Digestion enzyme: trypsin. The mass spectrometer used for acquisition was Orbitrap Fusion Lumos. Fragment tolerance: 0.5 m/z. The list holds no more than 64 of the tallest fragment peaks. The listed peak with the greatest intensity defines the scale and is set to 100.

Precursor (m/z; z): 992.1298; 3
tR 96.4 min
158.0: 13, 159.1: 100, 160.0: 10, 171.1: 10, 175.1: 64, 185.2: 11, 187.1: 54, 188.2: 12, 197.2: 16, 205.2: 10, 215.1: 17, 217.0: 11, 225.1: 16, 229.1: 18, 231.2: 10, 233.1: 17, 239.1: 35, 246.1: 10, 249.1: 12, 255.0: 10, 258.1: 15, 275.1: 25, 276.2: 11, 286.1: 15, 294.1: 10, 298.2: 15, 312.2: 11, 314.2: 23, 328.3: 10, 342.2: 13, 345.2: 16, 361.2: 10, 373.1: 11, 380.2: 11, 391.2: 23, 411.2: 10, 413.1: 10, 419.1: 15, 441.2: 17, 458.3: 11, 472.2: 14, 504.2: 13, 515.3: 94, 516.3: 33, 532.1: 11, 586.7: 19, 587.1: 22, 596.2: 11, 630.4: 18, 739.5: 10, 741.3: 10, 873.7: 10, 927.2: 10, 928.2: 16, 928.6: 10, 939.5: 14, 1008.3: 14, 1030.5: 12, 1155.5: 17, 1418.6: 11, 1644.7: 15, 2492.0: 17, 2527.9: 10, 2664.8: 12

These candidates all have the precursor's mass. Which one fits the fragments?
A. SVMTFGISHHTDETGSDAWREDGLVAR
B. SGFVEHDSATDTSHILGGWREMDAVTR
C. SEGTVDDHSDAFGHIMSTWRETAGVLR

A; SVMTFGISHHTDETGSDAWREDGLVAR. Number of matched b and y ions: 14 for A, 6 for B and 6 for C.

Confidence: 0.99
Peak assignments:
158.0 → y1-NH3
159.1 → imm. W
175.1 → y1
187.1 → b2
229.1 → y2-NH3
246.1 → y2
258.1 → y5^2+
312.2 → b6^2+
328.3 → y3-NH3
345.2 → y3
380.2 → y7^2+
391.2 → a4
419.1 → b4
441.2 → y4-NH3
458.3 → y4
515.3 → y5
516.3 → y5 M+1
587.1 → y10^2+ or y16-H2O^3+
630.4 → y6
739.5 → b20^3+
928.6 → b18-H2O^2+
939.5 → y17^2+
1008.3 → y18^2+
1030.5 → b19^2+
1155.5 → y10-NH3